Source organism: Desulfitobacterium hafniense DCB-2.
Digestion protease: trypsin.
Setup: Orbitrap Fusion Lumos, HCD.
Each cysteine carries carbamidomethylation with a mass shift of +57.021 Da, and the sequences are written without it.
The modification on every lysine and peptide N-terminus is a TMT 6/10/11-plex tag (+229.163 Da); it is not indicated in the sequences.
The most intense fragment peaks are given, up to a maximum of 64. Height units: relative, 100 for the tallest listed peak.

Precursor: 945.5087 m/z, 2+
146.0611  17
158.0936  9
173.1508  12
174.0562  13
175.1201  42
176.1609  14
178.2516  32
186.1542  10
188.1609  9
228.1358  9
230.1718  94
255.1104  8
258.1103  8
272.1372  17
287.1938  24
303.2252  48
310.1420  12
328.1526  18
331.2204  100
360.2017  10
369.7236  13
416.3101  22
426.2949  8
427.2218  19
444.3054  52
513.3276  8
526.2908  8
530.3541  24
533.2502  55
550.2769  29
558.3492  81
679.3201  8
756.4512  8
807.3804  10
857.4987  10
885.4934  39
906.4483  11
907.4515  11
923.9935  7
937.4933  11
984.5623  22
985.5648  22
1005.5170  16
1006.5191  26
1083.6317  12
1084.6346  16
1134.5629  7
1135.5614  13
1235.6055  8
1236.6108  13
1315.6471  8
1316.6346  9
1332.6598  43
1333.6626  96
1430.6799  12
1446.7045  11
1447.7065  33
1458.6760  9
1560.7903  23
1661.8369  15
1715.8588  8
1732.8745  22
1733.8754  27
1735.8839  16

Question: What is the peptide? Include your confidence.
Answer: {"TLNPTEVVQEW(+3.99)ANR": "90%"}

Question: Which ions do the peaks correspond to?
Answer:
y1 175.1201
y3 360.2017
y4 550.2769
y5 679.3201
y6 807.3804
y7 906.4483
y8 1005.5170
y9 1134.5629
y10 1235.6055
y11 1332.6598
y12 1446.7045
b1 331.2204
b2 444.3054
b3 558.3492
b5 756.4512
b6 885.4934
b7 984.5623
b8 1083.6317
y1-NH3 158.0936
y2-NH3 272.1372
y4-NH3 533.2502
y11-NH3 1315.6471
b2-H2O 426.2949
a1 303.2252
a2 416.3101
a3 530.3541
a6 857.4987
internal-LN 228.1358
internal-QE 258.1103
internal-PTE-H2O 310.1420
internal-PTE 328.1526
internal-PTEV 427.2218
internal-PTEVV 526.2908
cleaved tag 230.1718
y7 M+1 907.4515
b7 M+1 985.5648
b8 M+1 1084.6346

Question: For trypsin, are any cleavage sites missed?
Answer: There are none.

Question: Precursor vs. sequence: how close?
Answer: Calculation gives m/z 945.4996, hence an error of +9.7 ppm.